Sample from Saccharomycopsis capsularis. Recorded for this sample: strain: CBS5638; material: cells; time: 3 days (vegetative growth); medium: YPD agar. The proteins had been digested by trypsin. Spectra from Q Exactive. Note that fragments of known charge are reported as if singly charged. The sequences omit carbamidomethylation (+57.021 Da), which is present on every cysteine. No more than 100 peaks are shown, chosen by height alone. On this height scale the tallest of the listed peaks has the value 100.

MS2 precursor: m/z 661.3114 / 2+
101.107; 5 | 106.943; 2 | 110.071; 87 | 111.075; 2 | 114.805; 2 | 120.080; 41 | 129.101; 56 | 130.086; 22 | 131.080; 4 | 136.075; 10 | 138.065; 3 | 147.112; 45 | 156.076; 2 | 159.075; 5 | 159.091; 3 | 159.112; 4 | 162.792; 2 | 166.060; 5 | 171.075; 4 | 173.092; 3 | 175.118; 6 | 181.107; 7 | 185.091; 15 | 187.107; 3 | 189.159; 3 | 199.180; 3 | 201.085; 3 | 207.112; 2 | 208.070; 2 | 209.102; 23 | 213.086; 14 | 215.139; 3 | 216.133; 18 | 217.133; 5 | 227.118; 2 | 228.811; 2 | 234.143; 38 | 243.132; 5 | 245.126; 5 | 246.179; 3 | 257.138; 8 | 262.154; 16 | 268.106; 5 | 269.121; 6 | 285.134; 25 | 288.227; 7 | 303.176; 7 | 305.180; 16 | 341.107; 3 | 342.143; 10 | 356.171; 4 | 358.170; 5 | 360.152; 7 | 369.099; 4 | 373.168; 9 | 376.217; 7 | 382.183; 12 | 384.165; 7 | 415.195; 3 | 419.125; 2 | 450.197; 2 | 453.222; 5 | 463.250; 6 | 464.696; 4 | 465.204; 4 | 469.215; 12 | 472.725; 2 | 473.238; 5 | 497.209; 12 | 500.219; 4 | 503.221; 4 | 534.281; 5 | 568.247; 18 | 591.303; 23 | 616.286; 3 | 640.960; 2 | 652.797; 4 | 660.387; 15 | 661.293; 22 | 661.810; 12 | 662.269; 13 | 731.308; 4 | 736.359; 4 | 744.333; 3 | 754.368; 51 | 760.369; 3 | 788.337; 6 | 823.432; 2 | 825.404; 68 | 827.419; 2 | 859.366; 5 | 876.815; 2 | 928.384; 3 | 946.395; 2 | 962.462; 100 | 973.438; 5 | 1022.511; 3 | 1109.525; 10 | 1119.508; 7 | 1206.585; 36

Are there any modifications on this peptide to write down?
No modifications to list.

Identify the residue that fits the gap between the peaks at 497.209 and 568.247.
The two peaks differ by 71.038; this matches alanine (A), residue mass 71.037.

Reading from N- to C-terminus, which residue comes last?
Lysine (K).

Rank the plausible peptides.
{"DPFHAYGASAASK": 0.99}

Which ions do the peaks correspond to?
y10 at 962.462; imm H at 110.071; y9 at 825.404; y1-H2O at 129.101; y8 at 754.368; y1 at 147.112; imm F at 120.080; y2 at 234.143; y12 at 1206.585; internal FH at 285.134; internal HA at 209.102; y7 at 591.303; y1-NH3 at 130.086; y2-H2O at 216.133; b5 at 568.247; y3 at 305.180; a2 at 185.091; b2 at 213.086; internal PFH at 382.183; b4 at 497.209; a4 at 469.215; b3-H2O at 342.143; y11 at 1109.525; imm Y at 136.075; internal FH-CO at 257.138; b3 at 360.152; y4 at 376.217; internal HA-CO at 181.107; b7 at 788.337; y5 at 463.250; y6 at 534.281; b8 at 859.366; internal PF-CO at 217.133; internal PFHA at 453.222; internal PF at 245.126; internal AS at 159.075; imm K at 101.107; b10-H2O^2 at 500.219; b9-H2O^2 at 464.696; internal AS-CO at 131.080; internal FHA at 356.171; b6 at 731.308; y8-H2O at 736.359; parent-NH3^2 at 652.797; b9-H2O at 928.384; internal PFHAY at 616.286; b9 at 946.395; y10-H2O^2 at 472.725; imm H M+1 at 111.075

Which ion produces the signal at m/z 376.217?
m/z 376.217 is identified as y4, representing the last 4 residues (AASK), charge 1+.